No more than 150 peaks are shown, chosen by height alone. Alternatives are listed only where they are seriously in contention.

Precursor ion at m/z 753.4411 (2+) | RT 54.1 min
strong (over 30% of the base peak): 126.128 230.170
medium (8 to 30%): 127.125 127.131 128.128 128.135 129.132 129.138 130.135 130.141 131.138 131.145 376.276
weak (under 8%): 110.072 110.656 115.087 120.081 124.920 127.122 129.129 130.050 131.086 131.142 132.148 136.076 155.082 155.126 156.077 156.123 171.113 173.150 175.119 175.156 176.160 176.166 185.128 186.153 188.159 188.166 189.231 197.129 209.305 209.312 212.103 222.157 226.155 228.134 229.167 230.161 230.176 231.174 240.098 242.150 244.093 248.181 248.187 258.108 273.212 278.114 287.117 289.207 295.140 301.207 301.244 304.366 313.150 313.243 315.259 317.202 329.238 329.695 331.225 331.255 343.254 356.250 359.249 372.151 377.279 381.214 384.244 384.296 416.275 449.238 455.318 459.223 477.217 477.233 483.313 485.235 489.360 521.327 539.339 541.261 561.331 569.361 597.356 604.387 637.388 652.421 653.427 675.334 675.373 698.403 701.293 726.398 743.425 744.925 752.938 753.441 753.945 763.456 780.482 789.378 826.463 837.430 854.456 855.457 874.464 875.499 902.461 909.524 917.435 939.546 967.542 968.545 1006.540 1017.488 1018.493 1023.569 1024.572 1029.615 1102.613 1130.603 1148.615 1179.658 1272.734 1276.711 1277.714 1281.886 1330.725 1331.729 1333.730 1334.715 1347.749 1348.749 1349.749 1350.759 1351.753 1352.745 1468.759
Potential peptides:
1. (tmt)-PGVNEQLYK(tmt) (prob. 99%)
Mods: a TMT 6/10/11-plex tag on the N-terminus and a TMT 6/10/11-plex tag on K9 | Matched intensity: 78% | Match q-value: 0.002 | Protein: Dedicator of cytokinesis protein 1 (DOCK1, Q14185) | Location: 729-737 | Protein's organism: Homo sapiens
Peak labels: [(376.276, "y1 +K(tmt)"), (539.339, "y2 +Y"), (652.421, "y3 +L"), (780.482, "y4 +Q"), (909.524, "y5 +E"), (1023.569, "y6 +N"), (1179.658, "y8 +GV"), (384.244, "b2 +(tmt)-PG"), (483.313, "b3 +V"), (597.356, "b4 +N"), (726.398, "b5 +E"), (854.456, "b6 +Q"), (967.542, "b7 +L"), (1130.603, "b8 +Y"), (359.249, "y1-NH3"), (521.327, "y2-H2O"), (763.456, "y4-NH3"), (1006.540, "y6-NH3"), (837.430, "b6-NH3"), (356.250, "a2"), (455.318, "a3"), (569.361, "a4"), (698.403, "a5"), (826.463, "a6"), (939.546, "a7"), (1102.613, "a8"), (744.925, "precursor-NH3^2+"), (753.441, "precursor^2+"), (372.151, "internal-NEQ"), (485.235, "internal-NEQL"), (136.076, "Y immonium"), (230.170, "intact tag"), (126.128, "reporter ion"), (127.122, "reporter ion"), (127.125, "reporter ion"), (127.131, "reporter ion"), (128.128, "reporter ion"), (128.135, "reporter ion"), (129.129, "reporter ion"), (129.132, "reporter ion"), (129.138, "reporter ion"), (130.135, "reporter ion"), (130.141, "reporter ion"), (131.138, "reporter ion"), (131.142, "reporter ion"), (131.145, "reporter ion"), (132.148, "reporter ion 13C"), (231.174, "intact tag 13C"), (377.279, "y1 13C"), (653.427, "y3 13C"), (753.945, "precursor^2+ 13C"), (855.457, "b6 13C"), (968.545, "b7 13C"), (1024.572, "y6 13C")]

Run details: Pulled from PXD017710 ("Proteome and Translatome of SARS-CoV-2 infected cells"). The sample comes from Homo sapiens. Experimental condition: run type: fraction series; material: cells; fraction: 4. enzyme=trypsin. The measurements used Q Exactive HF as the mass spectrometer and HCD for fragmentation.